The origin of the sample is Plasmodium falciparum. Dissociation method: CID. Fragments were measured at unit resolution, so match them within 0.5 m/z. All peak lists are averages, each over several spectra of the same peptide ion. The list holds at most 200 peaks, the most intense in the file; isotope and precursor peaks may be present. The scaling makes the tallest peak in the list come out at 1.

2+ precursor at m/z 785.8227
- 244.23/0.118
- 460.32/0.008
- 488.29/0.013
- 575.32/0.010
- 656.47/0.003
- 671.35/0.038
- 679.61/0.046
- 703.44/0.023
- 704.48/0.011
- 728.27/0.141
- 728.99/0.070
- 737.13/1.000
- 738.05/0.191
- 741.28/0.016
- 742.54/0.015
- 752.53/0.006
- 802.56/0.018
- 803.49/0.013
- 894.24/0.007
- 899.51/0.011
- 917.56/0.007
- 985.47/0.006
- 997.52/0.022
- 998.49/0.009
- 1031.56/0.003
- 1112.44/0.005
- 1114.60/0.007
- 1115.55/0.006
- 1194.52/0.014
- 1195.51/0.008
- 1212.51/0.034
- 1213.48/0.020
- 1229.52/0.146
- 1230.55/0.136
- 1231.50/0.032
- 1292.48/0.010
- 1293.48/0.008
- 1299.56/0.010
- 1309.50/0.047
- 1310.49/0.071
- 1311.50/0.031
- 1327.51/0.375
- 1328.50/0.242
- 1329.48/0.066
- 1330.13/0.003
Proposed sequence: DRSENS[Phospho]VENTDPK
How sure: likely
Close rivals: DRS[Phospho]ENSVENTDPK (long shot)
Fragment annotation (top candidate): parent-H3PO4++ (737.13), b11 (1327.51), b11 13C (1328.50), b11-H3PO4 (1229.52), y12++ (728.27), b11-H3PO4 13C (1230.55), y2 or a2 (244.23), b11-NH3 (1310.49), b11-H2O (1309.50), y12-H3PO4++ (679.61), b6-H3PO4 (671.35), b11-NH3 13C (1311.50), y6 (703.44), b8 (997.52), y6 13C (704.48), b8-H3PO4 (899.51), b8 13C (998.49), y9-H3PO4 (985.47)